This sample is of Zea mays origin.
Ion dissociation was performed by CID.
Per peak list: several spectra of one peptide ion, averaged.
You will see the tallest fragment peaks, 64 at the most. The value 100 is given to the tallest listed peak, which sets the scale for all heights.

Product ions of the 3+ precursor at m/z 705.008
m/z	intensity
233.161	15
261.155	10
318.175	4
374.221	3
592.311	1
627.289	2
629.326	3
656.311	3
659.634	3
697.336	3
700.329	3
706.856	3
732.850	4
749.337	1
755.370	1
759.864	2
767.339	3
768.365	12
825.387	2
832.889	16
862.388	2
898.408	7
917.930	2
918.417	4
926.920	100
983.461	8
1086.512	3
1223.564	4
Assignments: y5 (592.311), y6 +Y (755.370), y9 +ETT (1086.512), y10 +H (1223.564), y12++ +GI (697.336), y13++ +A (732.850), y14++ +A (768.365), y15++ +E (832.889), y16++ +M (898.408), y17++ +G (926.920), y18++ +I (983.461), b2 +FI (261.155), b3 +G (318.175), b17++ (918.417), y14-NH3++ (759.864), y17-H2O++ (917.930), a2 (233.161)
Assignment: FIGMEAAGIHETTYNSIMK [high]
Modifications: none
Formula: C93H145N23O29S2
Share of listed intensity explained: 88%
Backbone bonds with an ion: 12 of 18
Order not fixed by the main ion series: G8-I9, E11-T13, N15-I17, M18-K19